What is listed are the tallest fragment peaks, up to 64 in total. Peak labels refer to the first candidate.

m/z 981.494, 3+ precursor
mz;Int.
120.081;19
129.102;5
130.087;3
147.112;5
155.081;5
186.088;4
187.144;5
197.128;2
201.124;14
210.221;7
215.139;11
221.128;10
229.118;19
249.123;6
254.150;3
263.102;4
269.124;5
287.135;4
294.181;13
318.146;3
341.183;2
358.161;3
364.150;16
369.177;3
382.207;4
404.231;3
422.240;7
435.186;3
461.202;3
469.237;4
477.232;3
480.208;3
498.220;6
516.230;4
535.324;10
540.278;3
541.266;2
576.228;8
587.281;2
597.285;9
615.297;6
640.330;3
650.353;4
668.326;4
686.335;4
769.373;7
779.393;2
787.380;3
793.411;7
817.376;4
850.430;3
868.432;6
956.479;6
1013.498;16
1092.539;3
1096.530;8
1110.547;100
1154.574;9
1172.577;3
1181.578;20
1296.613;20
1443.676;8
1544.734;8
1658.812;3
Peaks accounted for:
1110.547,y(9)
1181.578,y(10)
1296.613,y(11)
229.118,b(2)
120.081,Imm-F
1013.498,y(8)
364.150,internal TFD
201.124,a(2)
294.181,y(2)
215.139,internal TI
535.324,y(4)
221.128,internal TF-28
1154.574,b(12)-18
597.285,b(6)-18
1443.676,y(12)
576.228,internal PGYE(+14.02)D
1544.734,y(13)
769.373,b(8)-18
422.240,y(3)
793.411,y(6)
956.479,y(7)
868.432,b(9)-18
498.220,b(5)-18
249.123,internal TF
615.297,b(6)
147.112,y(1)
155.081,internal PG
269.124,internal GQT-18
129.102,y(1)-18
187.144,internal TI-28
686.335,b(7)
650.353,y(5)
263.102,internal FD
287.135,internal GQT
516.230,b(5)
186.088,internal GQ
668.326,b(7)-18
435.186,internal TFDA
358.161,b(3)
1172.577,b(12)
787.380,b(8)
318.146,internal PGY
461.202,internal PGYE(+14.02)
1092.539,y(9)-18
130.087,y(1)-17
404.231,y(3)-18
477.232,internal ITFD
197.128,internal TI-18
Proposed sequence: VEEGTVATVGQTIITFDAPGYE(+14.02)DLQFK [good, 85%]
PTMs: methylation on E22
Formula: C133H204N30O45
Theoretical neutral mass: 2941.4597 Da
Matched intensity: 89%
Source protein: Dihydrolipoyllysine-residue acetyltransferase component of pyruvate dehydrogenase complex (pdhC, P21883)
Residues: 61-87
Organism: Bacillus subtilis
Precursor neutral mass: 2941.460 Da
Stretches of unproven order: V1-E2, G4-T5, V9-T12

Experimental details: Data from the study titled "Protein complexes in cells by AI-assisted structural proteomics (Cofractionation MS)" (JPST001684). This sample is of Bacillus subtilis subsp. subtilis str. 168 origin. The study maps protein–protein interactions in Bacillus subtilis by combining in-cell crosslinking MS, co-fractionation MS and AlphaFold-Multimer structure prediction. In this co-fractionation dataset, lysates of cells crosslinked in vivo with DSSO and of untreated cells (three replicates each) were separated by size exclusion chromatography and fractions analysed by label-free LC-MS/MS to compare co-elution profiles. Peptides were generated by digestion with trypsin. Instrument of acquisition: Q Exactive.